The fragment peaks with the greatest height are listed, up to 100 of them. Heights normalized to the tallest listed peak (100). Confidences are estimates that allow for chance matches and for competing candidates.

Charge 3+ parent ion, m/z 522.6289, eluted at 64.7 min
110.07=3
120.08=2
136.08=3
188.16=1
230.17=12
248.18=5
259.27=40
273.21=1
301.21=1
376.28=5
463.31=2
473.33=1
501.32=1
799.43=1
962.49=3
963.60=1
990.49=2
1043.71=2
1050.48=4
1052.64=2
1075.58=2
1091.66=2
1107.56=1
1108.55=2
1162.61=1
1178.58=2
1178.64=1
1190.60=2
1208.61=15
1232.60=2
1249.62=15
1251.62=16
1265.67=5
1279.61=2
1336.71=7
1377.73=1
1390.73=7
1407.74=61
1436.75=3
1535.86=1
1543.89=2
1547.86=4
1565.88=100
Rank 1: unidentified

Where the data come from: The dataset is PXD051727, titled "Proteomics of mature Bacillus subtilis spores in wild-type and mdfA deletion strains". The material is from Bacillus subtilis PY79. Experimental condition: strain: PY79; material: mature spores; extract: high pH reversed-phase peptide fraction; fraction: 7. Enzyme used for proteolysis: trypsin. MS used: Orbitrap Fusion.